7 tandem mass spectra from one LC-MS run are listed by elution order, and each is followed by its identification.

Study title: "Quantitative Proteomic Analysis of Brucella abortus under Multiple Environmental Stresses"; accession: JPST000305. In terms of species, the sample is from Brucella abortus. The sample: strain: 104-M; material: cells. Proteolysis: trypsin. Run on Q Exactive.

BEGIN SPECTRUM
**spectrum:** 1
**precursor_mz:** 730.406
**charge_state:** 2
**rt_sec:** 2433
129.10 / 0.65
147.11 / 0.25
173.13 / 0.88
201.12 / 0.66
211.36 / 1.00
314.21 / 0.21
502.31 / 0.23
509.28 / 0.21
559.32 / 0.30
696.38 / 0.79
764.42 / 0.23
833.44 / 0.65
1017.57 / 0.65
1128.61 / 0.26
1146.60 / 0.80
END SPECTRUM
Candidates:
#1 SLIEALHHGGLANK [0.99]
PTMs: none
Fragment matches: 147.11 -> y1, 559.32 -> y6, 696.38 -> y7, 833.44 -> y8, 1017.57 -> y10, 509.28 -> y10²⁺, 1146.60 -> y11, 201.12 -> b2, 314.21 -> b3, 764.42 -> b7, 1128.61 -> b11, 129.10 -> y1-H2O, 173.13 -> a2

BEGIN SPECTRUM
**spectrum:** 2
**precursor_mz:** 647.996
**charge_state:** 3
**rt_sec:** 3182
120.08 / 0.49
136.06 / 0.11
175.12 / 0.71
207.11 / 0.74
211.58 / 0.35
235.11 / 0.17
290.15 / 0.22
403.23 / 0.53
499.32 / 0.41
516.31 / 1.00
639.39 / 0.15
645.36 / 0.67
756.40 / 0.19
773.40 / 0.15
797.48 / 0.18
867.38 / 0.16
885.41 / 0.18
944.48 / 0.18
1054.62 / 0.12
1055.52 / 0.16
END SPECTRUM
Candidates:
#1 SFTPHDLSLGNQELIDR [0.99]
PTMs: none
Fragment matches: 175.12 -> y1, 290.15 -> y2, 403.23 -> y3, 516.31 -> y4, 645.36 -> y5, 944.48 -> y8, 235.11 -> b2, 885.41 -> b8, 1055.52 -> b10, 207.11 -> a2, 120.08 -> imm(F)

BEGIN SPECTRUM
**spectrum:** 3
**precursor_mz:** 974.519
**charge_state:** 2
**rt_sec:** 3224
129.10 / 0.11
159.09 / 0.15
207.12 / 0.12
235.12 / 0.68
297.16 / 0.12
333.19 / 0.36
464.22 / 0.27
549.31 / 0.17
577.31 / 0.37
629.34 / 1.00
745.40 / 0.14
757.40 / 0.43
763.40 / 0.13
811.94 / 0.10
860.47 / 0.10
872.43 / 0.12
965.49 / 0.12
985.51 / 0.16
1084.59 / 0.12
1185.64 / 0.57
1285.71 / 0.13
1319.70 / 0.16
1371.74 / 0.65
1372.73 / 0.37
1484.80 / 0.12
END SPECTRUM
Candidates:
#1 SAAPHLSVTVIDGAPAGAWK [0.90]
PTMs: none
Fragment matches: 333.19 -> y2, 629.34 -> y6, 757.40 -> y8, 872.43 -> y9, 985.51 -> y10, 1084.59 -> y11, 1185.64 -> y12, 1371.74 -> y14, 1484.80 -> y15, 464.22 -> b5, 577.31 -> b6, 763.40 -> b8, 1319.70 -> b14, 129.10 -> y1-H2O, 745.40 -> b8-H2O, 549.31 -> a6, 207.12 -> internal PH-CO, 235.12 -> internal PH, 297.16 -> internal GAPA, 159.09 -> imm(W)

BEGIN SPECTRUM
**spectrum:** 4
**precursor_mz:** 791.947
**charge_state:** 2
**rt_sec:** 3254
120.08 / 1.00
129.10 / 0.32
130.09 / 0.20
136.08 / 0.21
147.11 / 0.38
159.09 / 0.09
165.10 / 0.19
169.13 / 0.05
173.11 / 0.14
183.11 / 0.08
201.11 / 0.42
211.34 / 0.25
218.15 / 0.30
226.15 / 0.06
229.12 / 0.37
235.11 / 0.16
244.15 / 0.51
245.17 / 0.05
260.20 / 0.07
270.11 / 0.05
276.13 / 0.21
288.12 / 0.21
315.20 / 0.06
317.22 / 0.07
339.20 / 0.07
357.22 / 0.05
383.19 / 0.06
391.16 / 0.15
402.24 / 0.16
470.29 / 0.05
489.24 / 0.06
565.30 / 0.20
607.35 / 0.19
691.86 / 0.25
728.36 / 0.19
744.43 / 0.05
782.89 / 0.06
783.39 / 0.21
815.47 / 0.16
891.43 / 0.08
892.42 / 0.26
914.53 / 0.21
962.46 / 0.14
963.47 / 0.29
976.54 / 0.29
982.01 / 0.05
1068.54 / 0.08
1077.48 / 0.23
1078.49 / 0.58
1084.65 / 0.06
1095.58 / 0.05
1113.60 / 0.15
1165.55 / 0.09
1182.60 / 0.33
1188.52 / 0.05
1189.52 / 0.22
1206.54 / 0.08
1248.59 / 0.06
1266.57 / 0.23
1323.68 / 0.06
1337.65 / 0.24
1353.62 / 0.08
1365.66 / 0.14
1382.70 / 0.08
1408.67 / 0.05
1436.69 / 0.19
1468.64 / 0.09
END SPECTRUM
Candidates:
#1 DKLIHPYLDIDLK [0.90]
#2 DLKIHPYLDIDLK [0.05]
PTMs: none
Fragment matches, taking the likeliest candidate: 147.11 -> y1, 260.20 -> y2, 976.54 -> y8, 1113.60 -> y9, 357.22 -> b3, 470.29 -> b4, 607.35 -> b5, 1095.58 -> b9, 1323.68 -> b11, 129.10 -> y1-H2O, 130.09 -> y1-NH3, 339.20 -> b3-H2O, 136.08 -> imm(Y)
Probably co-isolated: IDFQDAYYYSAPK, 2+, precursor 790.87. Ions: 229.12 -> b2, 315.20 -> y3, 402.24 -> y4, 565.30 -> y5, 891.43 -> y7, 962.46 -> y8, 1077.48 -> y9

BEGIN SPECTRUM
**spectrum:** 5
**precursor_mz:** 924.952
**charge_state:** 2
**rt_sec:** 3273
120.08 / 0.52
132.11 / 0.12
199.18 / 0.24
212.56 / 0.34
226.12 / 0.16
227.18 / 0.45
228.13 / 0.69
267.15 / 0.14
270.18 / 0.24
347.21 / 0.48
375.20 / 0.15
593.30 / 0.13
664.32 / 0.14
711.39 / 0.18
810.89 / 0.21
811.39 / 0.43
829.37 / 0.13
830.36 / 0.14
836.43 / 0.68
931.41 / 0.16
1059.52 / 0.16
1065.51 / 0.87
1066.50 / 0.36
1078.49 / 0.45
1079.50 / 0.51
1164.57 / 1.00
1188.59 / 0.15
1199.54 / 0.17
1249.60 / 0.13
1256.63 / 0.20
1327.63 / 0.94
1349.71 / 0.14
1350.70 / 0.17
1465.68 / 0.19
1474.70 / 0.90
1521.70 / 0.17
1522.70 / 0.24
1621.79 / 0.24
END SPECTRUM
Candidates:
#1 GGLFFYVNDSRPGYEK [0.90]
PTMs: none
Fragment matches: 593.30 -> y5, 836.43 -> y7, 1065.51 -> y9, 1164.57 -> y10, 1327.63 -> y11, 664.32 -> y11²⁺, 1474.70 -> y12, 1621.79 -> y13, 811.39 -> y13²⁺, 228.13 -> b3, 375.20 -> b4, 347.21 -> a4, 120.08 -> imm(F)

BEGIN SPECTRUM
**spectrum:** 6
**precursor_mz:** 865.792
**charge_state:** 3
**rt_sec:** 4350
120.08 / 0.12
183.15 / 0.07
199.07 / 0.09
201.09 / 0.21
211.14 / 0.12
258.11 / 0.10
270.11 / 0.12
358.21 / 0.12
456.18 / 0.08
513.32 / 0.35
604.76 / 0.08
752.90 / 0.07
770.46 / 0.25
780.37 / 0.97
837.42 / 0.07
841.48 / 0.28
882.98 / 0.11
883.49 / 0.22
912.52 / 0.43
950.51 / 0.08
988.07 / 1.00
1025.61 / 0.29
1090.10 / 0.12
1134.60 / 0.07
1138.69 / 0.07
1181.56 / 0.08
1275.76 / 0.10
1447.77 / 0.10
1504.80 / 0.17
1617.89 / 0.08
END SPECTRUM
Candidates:
#1 ESAEGFPIFLGGDHLLAAGTVPGIAR [0.90]
PTMs: none
Fragment matches: 513.32 -> y5, 770.46 -> y8, 841.48 -> y9, 912.52 -> y10, 1025.61 -> y11, 1138.69 -> y12, 1275.76 -> y13, 1504.80 -> y16, 752.90 -> y16²⁺, 1617.89 -> y17, 882.98 -> y18²⁺, 988.07 -> y20²⁺, 1090.10 -> y22²⁺, 199.07 -> b2-H2O, 270.11 -> b3-H2O, 456.18 -> b5-H2O, 183.15 -> internal PI-CO, 201.09 -> internal AE, 211.14 -> internal PI, 258.11 -> internal AEG, 358.21 -> internal FPI, 120.08 -> imm(F)

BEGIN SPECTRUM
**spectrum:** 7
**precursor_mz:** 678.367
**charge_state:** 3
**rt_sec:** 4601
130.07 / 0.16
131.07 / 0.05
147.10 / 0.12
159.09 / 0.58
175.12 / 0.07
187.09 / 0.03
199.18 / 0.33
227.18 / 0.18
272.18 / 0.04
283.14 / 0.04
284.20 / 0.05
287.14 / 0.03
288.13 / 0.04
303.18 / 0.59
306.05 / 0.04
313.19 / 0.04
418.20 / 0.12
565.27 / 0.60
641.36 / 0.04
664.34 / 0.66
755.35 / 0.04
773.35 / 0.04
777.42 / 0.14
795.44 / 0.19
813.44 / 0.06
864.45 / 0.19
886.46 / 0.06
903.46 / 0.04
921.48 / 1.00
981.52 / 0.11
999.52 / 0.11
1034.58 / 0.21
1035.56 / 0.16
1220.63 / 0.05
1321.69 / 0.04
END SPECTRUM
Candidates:
#1 ILGAASQATWLGSLVFDGAR [0.99]
PTMs: none
Fragment matches: 175.12 -> y1, 303.18 -> y3, 418.20 -> y4, 565.27 -> y5, 283.14 -> y5²⁺, 664.34 -> y6, 777.42 -> y7, 864.45 -> y8, 921.48 -> y9, 1034.58 -> y10, 1220.63 -> y11, 1321.69 -> y12, 227.18 -> b2, 284.20 -> b3, 641.36 -> b7, 813.44 -> b9, 999.52 -> b10, 903.46 -> y9-H2O, 795.44 -> b9-H2O, 981.52 -> b10-H2O, 199.18 -> a2, 287.14 -> internal ASQ, 288.13 -> internal TW, 313.19 -> internal LGAA, 159.09 -> imm(W)